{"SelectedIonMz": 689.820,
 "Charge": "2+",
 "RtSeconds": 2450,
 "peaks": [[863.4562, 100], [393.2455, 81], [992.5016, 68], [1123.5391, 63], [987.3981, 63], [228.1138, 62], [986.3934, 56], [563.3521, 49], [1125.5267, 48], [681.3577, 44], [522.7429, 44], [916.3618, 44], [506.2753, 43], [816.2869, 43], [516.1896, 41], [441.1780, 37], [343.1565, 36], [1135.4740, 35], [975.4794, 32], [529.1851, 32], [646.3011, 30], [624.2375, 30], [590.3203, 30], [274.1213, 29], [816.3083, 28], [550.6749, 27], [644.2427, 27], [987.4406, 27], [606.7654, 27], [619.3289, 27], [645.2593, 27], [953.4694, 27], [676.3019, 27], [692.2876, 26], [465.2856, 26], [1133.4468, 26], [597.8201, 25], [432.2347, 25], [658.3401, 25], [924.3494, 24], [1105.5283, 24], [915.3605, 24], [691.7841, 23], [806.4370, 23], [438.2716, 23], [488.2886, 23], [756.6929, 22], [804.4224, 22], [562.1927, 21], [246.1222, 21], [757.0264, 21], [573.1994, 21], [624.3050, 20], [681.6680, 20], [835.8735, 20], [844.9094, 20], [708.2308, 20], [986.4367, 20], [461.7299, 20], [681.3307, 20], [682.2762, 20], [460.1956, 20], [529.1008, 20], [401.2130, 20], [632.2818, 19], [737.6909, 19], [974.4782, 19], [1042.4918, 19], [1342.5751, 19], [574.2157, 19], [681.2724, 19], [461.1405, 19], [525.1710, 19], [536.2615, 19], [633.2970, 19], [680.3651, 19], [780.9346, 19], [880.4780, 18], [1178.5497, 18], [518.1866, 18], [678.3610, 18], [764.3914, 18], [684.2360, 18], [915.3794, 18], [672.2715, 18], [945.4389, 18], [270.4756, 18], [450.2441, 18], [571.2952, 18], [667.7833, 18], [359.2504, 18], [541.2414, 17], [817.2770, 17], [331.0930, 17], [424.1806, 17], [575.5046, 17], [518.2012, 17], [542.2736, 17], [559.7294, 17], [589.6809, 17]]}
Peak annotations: {"a2": 246.12, "b2": 274.12, "int(AGDV)": 343.16, "y3": 393.25, "y9++": 432.23, "b4": 516.19, "y5": 563.35, "b6": 644.24, "y8": 806.44, "b8": 816.31, "y9": 863.46, "b9": 915.36, "y10": 974.48, "b10": 986.39, "b10 isotope": 987.40, "y11": 1105.53, "b11": 1133.45}
Peptide matches:
- C(cam)LME(-h2o)GAGDVAFVK, probability 25%
- something unlisted, probability 75%
Measured neutral mass: 1377.625 Da

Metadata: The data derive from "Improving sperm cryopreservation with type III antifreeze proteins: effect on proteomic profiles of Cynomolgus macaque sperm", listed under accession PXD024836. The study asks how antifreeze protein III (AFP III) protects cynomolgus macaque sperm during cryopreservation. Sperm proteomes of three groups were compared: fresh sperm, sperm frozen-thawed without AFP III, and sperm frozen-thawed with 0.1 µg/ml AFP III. The sample: organism: Macaca fascicularis; material: sperm. Cleaved with trypsin. Spectra were acquired on timsTOF Pro.